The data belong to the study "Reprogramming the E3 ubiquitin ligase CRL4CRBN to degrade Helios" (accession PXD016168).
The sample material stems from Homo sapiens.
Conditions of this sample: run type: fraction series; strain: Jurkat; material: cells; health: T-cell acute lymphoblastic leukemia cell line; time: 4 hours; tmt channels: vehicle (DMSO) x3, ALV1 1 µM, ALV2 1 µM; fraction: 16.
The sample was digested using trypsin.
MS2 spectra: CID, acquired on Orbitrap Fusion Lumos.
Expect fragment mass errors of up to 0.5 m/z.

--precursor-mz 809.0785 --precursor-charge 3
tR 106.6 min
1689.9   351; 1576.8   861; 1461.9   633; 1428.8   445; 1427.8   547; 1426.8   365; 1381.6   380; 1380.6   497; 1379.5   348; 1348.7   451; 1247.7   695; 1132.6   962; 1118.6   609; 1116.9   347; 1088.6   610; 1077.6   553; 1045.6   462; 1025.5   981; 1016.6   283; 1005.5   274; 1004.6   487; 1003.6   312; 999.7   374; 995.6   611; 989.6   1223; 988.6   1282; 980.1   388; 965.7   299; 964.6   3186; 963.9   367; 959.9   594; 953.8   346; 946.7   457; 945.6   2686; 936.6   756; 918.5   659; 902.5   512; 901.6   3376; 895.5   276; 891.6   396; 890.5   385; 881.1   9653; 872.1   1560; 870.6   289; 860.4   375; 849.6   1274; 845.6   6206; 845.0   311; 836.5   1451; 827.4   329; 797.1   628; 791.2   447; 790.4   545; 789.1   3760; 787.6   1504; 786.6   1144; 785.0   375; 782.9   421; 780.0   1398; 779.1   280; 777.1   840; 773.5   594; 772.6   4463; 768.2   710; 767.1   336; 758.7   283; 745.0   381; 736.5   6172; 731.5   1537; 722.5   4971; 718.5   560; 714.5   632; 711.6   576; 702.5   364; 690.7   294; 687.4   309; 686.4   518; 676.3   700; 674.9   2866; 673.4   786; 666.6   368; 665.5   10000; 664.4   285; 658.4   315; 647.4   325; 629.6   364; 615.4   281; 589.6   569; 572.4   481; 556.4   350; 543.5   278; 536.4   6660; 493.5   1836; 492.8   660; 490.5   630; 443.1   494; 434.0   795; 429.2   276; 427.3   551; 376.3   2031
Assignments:
376.3 → y1 +K(+229.16)
536.4 → y2 +C(+57.02)
665.5 → y3 +E
736.5 → y4 +A
849.6 → y5 +L
964.6 → y6 +D
1077.6 → y7 +L
572.4 → b3 +(+229.16)-VNE
673.4 → b4 +T
772.6 → b5 +V
901.6 → b6 +E
988.6 → b7 +S
1045.6 → b8 +G
1132.6 → b9 +S
1247.7 → b10 +D
1348.7 → b11 +T
674.9 → b11++
1461.9 → b12 +L
731.5 → b12++
1576.8 → b13 +D
789.1 → b13++
1689.9 → b14 +L
845.6 → b14++
881.1 → b15++ +A
945.6 → b16++ +E
1025.5 → b17++ +C(+57.02)
718.5 → y4-H2O
722.5 → b12-H2O++
780.0 → b13-H2O++
836.5 → b14-H2O++
872.1 → b15-H2O++
666.6 → y3 iso1
773.5 → b5 iso1
902.5 → b6 iso1
965.7 → y6 iso1
Shortlist: {"(+229.16)-VNETVESGSDTLDLAEC(+57.02)K(+229.16)": "99%"}
Precursor error: +1.7 ppm; Protein's organism: Homo sapiens; Residues the ladder does not order: V1-E3